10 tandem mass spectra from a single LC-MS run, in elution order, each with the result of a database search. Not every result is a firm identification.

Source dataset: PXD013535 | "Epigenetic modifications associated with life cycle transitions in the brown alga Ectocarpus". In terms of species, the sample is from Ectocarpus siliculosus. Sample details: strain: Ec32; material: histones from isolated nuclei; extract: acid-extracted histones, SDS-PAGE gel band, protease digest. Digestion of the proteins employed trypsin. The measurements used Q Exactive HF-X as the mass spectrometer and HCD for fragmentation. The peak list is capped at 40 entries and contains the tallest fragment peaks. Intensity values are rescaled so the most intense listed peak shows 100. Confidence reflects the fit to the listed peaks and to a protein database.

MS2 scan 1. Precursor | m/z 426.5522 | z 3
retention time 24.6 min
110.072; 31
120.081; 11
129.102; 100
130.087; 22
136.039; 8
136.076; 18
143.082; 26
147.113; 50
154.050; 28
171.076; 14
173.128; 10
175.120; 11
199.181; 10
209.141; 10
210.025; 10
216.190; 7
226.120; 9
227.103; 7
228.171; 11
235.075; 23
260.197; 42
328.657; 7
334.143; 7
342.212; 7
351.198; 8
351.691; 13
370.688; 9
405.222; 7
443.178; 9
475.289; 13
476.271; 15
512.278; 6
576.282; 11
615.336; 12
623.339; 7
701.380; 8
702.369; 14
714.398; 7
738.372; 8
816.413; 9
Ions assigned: 147.11: y1 +K, 260.20: y2 +L, 476.27: y4 +TN(+0.98), 702.37: y6 +PE, 351.69: y6++, 816.41: y7 +N, 235.08: b2 +SM(+15.99), 334.14: b3 +V, 576.28: b5 +KN, 129.10: y1-H2O, 130.09: y1-NH3, 171.08: b2-CH4SO, 328.66: b6-NH3++, 405.22: precursor-CH4SO+++, 342.21: int. VKN, 443.18: int. PETN(+0.98)
Hits:
1) SM(+15.99)VKNPETN(+0.98)LK [0.95]
Molecular formula: C53H92N14O20S
Matched intensity: 55%
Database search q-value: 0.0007
Measured neutral mass: 1276.635 Da

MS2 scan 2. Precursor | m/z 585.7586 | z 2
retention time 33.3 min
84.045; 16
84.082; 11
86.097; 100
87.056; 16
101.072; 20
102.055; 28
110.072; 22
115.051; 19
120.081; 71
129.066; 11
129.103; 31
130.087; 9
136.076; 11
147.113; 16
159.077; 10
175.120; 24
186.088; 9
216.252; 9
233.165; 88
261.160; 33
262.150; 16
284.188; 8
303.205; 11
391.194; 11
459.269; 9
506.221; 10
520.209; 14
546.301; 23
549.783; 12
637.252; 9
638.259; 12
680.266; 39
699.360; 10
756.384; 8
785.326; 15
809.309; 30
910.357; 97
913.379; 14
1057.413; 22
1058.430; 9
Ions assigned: 175.12: y1 +R, 262.15: y2 +S, 391.19: y3 +E, 506.22: y4 +D, 680.27: y5 +C(+71.04), 809.31: y6 +E, 910.36: y7 +T, 261.16: b2 +IF, 520.21: y8-H2O++, 233.17: a2, 84.05: imm(E-H2O), 86.10: imm(L/I), 102.06: imm(E), 120.08: imm(F)
Hits:
1) IFTEC(+71.04)DESR [0.90]
Molecular formula: C48H75N13O19S
Matched intensity: 62%
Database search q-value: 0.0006
Measured neutral mass: 1169.503 Da

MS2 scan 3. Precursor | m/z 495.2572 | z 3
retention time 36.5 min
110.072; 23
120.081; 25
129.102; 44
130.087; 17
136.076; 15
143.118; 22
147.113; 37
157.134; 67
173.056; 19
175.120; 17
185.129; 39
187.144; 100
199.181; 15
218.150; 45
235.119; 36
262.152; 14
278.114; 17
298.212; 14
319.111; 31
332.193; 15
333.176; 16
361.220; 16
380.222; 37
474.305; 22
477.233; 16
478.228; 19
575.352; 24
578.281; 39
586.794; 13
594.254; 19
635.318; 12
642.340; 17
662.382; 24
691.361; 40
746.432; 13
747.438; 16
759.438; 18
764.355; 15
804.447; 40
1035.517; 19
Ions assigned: 147.11: y1 +K, 594.25: y5, 764.36: y7 +GI, 1035.52: y10 +ATV, 586.79: y11++ +H, 635.32: y12++ +P, 129.10: y1-H2O, 130.09: y1-NH3, 578.28: y11-NH3++, 187.14: a2, 110.07: imm(H)
Hits:
1) TIPHATVGIEC(+71.04)GSK [0.35]
Measured neutral mass: 1482.750 Da

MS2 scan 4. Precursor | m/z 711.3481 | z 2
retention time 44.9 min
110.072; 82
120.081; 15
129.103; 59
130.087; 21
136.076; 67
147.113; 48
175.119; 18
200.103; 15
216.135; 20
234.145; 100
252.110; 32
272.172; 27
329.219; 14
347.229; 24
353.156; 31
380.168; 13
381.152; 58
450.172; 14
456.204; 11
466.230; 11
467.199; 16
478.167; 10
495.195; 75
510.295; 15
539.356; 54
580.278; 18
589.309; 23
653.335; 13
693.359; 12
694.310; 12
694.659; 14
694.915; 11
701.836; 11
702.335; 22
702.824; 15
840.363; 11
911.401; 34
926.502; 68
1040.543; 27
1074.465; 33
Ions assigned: 147.11: y1 +K, 234.15: y2 +S, 347.23: y3 +I, 510.30: y4 +Y, 926.50: y8, 1040.54: y9 +N, 589.31: y10++ +H, 653.34: y12++ +GA, 381.15: b4, 495.20: b5 +N, 840.36: b8 +PTF, 911.40: b9 +A, 456.20: b9++, 1074.47: b10 +Y, 129.10: y1-H2O, 130.09: y1-NH3, 216.14: y2-H2O, 329.22: y3-H2O, 478.17: b5-NH3, 353.16: a4, 467.20: a5, 701.84: precursor-H2O++, 702.34: precursor-NH3++, 252.11: int. HN, 380.17: int. GAHN, 580.28: int. PTFAY, 693.36: int. PTFAYI, 110.07: imm(H), 120.08: imm(F), 136.08: imm(Y)
Hits:
1) DGAHNPTFAYISK isolated at M+1 [0.99]
Molecular formula: C64H93N17O20
Matched intensity: 84%
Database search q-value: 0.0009
Measured neutral mass: 1420.682 Da (M+1 peak)

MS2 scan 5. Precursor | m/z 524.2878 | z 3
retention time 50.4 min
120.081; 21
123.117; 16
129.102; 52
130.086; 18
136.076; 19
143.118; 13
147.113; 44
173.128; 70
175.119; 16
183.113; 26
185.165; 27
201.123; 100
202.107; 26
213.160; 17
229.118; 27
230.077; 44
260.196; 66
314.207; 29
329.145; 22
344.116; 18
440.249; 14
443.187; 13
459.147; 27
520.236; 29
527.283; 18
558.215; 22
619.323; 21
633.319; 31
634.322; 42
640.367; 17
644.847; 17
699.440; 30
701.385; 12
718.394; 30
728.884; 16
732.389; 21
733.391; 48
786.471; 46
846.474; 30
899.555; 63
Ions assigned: 147.11: y1 +K, 260.20: y2 +L, 699.44: y6, 786.47: y7 +S, 899.56: y8 +I, 728.88: y13++, 229.12: b2 +LD, 129.10: y1-H2O, 130.09: y1-NH3, 201.12: a2, 440.25: int. PKVD, 443.19: int. DNNV, 459.15: int. DDNN
Hits:
1) LDDNNVISPKVDLK isolated at M+1 [0.99]
Molecular formula: C68H116N18O24
Matched intensity: 42%
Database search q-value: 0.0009
Measured neutral mass: 1569.842 Da (M+1 peak)

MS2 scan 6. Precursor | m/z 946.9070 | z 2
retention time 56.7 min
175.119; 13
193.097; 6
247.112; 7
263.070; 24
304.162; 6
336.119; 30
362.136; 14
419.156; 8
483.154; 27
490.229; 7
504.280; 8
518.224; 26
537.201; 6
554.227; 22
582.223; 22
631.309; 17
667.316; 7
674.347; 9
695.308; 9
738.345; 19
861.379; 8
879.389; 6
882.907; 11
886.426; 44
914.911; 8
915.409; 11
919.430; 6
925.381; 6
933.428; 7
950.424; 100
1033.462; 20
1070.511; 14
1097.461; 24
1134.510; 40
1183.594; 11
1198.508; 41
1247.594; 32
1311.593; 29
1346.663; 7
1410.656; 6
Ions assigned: 175.12: y1 +R, 304.16: y2 +E, 504.28: y4 +SL, 1097.46: y9, 1198.51: y10 +T, 1311.59: y11 +L, 1410.66: y12 +V, 336.12: b3 +GYD, 483.15: b4 +M(+15.99), 582.22: b5 +V, 695.31: b6 +L, 419.16: b4-CH4SO, 518.22: b5-CH4SO, 631.31: b6-CH4SO, 193.10: a2, 554.23: a5, 667.32: a6, 914.91: precursor-CH4SO++, 362.14: int. DM(+15.99)V, 915.41: precursor-CH4SO++ 13C
Hits:
1) GYDM(+15.99)VLTMPDSM(+31.99)SLER [0.75]
2) GYDM(+15.99)VLTM(+31.99)PDSMSLER [0.15]
These differ only in where the modification sits.
Measured neutral mass: 1891.799 Da

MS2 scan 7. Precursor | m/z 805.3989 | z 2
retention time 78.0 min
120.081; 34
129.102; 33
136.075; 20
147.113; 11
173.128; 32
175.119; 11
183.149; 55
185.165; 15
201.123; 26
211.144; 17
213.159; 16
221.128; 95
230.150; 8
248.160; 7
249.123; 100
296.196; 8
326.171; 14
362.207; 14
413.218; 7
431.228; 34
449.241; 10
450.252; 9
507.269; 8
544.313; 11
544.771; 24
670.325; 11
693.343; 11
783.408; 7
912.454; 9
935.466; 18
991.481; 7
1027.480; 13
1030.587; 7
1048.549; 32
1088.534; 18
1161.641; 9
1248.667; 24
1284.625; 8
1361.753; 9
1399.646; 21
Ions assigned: 175.12: y1 +R, 507.27: y5, 670.33: y6 +Y, 783.41: y7 +L, 912.45: y8 +E, 1027.48: y9 +D, 1284.63: y12 +GSI, 1399.65: y13 +D, 211.14: b2 +PI, 326.17: b3 +D, 183.15: a2, 120.08: imm(F), 136.08: imm(Y)
Hits:
1) PIDGSIDELYAFGGR [0.99]
Molecular formula: C72H108N18O24
Matched intensity: 28%
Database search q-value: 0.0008
Measured neutral mass: 1608.783 Da

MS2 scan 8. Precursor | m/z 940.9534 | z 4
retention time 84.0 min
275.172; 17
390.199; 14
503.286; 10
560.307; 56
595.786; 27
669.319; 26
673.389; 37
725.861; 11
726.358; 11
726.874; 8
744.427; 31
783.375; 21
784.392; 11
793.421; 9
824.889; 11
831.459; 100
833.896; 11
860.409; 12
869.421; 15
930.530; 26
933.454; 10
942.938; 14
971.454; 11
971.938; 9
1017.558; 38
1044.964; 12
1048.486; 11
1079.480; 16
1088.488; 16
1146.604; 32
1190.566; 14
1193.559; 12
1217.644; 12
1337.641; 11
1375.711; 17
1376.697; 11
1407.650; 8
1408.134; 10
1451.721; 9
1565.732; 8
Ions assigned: 275.17: y3 +GAK, 390.20: y4 +D, 503.29: y5 +L, 560.31: y6 +G, 673.39: y7 +L, 744.43: y8 +A, 831.46: y9 +S, 930.53: y10 +V, 1017.56: y11 +S, 1146.60: y12 +E, 1217.64: y13 +A, 1375.71: y15 +GT, 793.42: y17++ +PL, 933.45: b8, 1048.49: b9 +D, 1190.57: b11 +AA, 595.79: b11++, 1337.64: b12 +F, 669.32: b12++, 725.86: b13++ +L, 1565.73: b14 +D, 783.38: b14++, 833.90: b15++ +T, 869.42: b16++ +A, 1044.96: b19++ +MGM(+31.99), 1088.49: b20++ +S, 1193.56: b22++ +PL, 824.89: b15-H2O++, 860.41: b16-H2O++, 1079.48: b20-H2O++, 726.36: b13++ 13C
Hits:
1) LGLM(+15.99)DHLHDAAFLDTAMGM(+31.99)SPLGTAESVSALGLDGAK [0.50]
2) LGLM(+15.99)DHLHDAAFLDTAM(+31.99)GMSPLGTAESVSALGLDGAK [0.30]
These differ only in where the modification sits.
Measured neutral mass: 3759.784 Da

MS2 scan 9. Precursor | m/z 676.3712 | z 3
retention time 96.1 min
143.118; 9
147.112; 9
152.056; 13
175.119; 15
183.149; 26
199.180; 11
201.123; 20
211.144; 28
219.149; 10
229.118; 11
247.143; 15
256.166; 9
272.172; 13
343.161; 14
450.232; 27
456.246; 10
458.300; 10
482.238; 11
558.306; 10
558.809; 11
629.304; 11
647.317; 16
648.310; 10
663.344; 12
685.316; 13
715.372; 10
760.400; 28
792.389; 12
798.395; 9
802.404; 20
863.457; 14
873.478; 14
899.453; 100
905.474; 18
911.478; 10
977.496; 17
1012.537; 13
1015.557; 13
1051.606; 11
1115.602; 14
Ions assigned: 147.11: y1 +K, 663.34: y6, 792.39: y7 +E, 905.47: y8 +L, 1115.60: y10 +PL, 558.31: y10++, 229.12: b2 +ID, 456.25: b4 +QV, 685.32: b6 +ND, 798.40: b7 +L, 911.48: b8 +I, 1051.61: y10-CH4SO, 201.12: a2, 343.16: int. DQV, 558.81: y10++ 13C
Hits:
1) IDQVNDLIPLLEAM(+15.99)VQAK isolated at M+1 [0.99]
Molecular formula: C89H152N22O29S
Matched intensity: 29%
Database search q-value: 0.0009
Measured neutral mass: 2026.092 Da (M+1 peak)

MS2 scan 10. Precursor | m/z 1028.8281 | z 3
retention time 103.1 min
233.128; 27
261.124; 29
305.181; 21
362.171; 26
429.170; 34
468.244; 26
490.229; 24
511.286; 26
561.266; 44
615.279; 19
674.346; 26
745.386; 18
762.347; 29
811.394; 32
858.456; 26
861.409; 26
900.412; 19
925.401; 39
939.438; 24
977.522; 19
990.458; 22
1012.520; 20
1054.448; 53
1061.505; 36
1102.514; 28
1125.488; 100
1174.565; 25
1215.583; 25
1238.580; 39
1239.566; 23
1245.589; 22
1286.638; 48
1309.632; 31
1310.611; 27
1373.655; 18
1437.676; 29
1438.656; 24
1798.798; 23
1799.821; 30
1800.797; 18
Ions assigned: 305.18: y3 +TGK, 468.24: y4 +Y, 615.28: y5 +M(+15.99), 762.35: y6 +F, 925.40: y7 +Y, 1054.45: y8 +E, 1125.49: y9 +A, 1238.58: y10 +I, 1309.63: y11 +A, 1437.68: y13 +GA, 429.17: b4, 811.39: b8, 939.44: b9 +Q, 1102.51: b10 +Y, 1215.58: b11 +I, 1286.64: b12 +A, 861.41: y7-CH4SO, 990.46: y8-CH4SO, 233.13: int. PY-CO, 261.12: int. PY, 362.17: int. PYT, 490.23: int. PYTGA, 511.29: int. PATLQ, 561.27: int. PYTGAA, 674.35: int. PATLQY
Hits:
1) NADQPATLQYIAPYTGAAIAEYFM(+15.99)YTGK [0.99]
Molecular formula: C141H206N32O44S
Matched intensity: 70%
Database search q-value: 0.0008
Measured neutral mass: 3083.462 Da